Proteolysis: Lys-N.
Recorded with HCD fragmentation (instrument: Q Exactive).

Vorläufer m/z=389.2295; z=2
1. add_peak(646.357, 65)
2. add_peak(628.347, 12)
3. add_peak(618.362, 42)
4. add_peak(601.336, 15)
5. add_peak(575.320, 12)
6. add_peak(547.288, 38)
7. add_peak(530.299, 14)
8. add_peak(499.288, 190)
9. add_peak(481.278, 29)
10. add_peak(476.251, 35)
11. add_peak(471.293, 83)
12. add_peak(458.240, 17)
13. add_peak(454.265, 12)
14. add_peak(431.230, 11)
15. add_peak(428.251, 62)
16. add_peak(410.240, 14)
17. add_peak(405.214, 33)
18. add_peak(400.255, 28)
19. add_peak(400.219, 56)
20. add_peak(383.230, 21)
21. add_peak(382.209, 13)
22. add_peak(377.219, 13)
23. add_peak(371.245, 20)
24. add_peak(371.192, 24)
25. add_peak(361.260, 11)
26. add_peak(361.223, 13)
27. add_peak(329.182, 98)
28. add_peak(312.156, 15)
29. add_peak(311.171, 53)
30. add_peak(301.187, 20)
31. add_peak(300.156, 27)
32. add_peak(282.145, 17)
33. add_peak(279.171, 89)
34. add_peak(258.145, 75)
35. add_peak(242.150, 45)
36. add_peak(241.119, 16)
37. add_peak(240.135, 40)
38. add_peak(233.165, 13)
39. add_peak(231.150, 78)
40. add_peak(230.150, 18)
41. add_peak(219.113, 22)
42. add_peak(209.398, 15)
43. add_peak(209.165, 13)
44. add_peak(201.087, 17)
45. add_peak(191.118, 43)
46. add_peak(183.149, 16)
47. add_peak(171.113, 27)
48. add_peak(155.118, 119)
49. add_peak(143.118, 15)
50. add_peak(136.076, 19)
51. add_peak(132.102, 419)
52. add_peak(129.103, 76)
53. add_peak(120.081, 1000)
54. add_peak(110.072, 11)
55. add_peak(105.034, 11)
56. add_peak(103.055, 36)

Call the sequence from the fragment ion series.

With a charge of 2+, the precursor at m/z 389.2295 amounts to 776.444 Da as a neutral molecule.

b-ion ladder, read starting at the N-terminus, from a single proton (1.007):
b2 258.145: +257.138 = tentatively E + K, or R + T, order unknown
b3 329.182: +71.037 = A
b4 428.251: +99.069 = V
b5 499.288: +71.037 = A
b6 646.357: +147.069 = F
What remains between the final b ion and the whole peptide (MH+, less water)? 113.08 = L/I

The steps fix (257.138 Da)AVAFL, where a mass stands for residues that they leave open. I and L are not distinguished.

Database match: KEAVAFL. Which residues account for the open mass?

257.138 = KE (calculated 257.138)
The whole peptide comes to 776.443 Da, against 776.444 measured.

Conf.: secure
Interpreted peaks: {"132.102": "y1", "279.171": "y2", "258.145": "b2", "329.182": "b3", "428.251": "b4", "499.288": "b5", "646.357": "b6", "240.135": "b2-H2O", "241.119": "b2-NH3", "311.171": "b3-H2O", "312.156": "b3-NH3", "410.240": "b4-H2O", "481.278": "b5-H2O", "628.347": "b6-H2O", "230.150": "a2", "301.187": "a3", "400.255": "a4", "471.293": "a5", "618.362": "a6", "143.118": "internal-AV-CO", "171.113": "internal-AV", "191.118": "internal-AF-CO", "201.087": "internal-EA", "219.113": "internal-AF", "242.150": "internal-AVA", "282.145": "internal-EAV-H2O", "300.156": "internal-EAV", "371.192": "internal-EAVA", "120.081": "immonium F"}